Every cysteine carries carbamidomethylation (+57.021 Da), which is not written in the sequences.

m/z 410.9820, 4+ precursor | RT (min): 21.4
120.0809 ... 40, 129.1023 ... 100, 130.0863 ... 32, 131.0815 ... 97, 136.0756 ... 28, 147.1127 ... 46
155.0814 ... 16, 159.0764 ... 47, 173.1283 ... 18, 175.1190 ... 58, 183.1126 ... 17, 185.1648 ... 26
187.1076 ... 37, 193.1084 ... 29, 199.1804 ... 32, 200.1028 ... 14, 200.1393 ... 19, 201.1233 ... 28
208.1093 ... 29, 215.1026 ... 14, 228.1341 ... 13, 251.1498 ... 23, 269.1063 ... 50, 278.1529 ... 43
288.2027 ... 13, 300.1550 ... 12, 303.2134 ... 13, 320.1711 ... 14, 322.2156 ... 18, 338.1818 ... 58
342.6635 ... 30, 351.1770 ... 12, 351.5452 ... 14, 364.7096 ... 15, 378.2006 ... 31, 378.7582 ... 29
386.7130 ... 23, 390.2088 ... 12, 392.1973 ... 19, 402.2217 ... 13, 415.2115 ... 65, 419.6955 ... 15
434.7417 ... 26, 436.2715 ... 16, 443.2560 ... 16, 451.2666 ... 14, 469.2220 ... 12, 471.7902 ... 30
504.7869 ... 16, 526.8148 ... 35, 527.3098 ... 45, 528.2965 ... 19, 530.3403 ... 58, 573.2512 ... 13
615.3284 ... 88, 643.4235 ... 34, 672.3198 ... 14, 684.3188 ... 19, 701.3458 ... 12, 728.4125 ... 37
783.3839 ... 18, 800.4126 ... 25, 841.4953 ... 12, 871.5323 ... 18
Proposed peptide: KAKEEDVLLSLHMK - very strong, 99%
Modifications: none; Matched intensity: 42%; Bonds covered: 9 of 13; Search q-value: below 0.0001; Protein: Isocitrate dehydrogenase [NADP] (icd, B6EIM0)
Ion assignments:
- 147.1127: y1+
- 278.1529: y2+
- 415.2115: y3+
- 208.1093: y3++
- 528.2965: y4+
- 615.3284: y5+
- 728.4125: y6+
- 364.7096: y6++
- 841.4953: y7+
- 200.1393: b2+
- 701.3458: b6+
- 351.1770: b6++
- 800.4126: b7+
- 129.1023: y1-H2O+
- 130.0863: y1-NH3+
- 183.1126: b2-NH3+
- 684.3188: b6-NH3+
- 342.6635: b6-NH3++
- 783.3839: b7-NH3+
- 392.1973: b7-NH3++
- 504.7869: b9-H2O++
- 320.1711: SLH-H2O internal
- 338.1818: SLH internal
- 451.2666: LSLH internal
- 469.2220: SLHM internal

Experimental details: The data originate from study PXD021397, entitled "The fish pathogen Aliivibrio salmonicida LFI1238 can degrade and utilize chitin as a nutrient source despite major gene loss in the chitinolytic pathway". This one is from Aliivibrio salmonicida LFI1238. Sample conditions: strain: LFI1238; medium: minimal medium with 1% beta-chitin as sole carbon source; time: mid-exponential phase. Cleavage enzyme: trypsin. Instrument and fragmentation method: Q Exactive, HCD.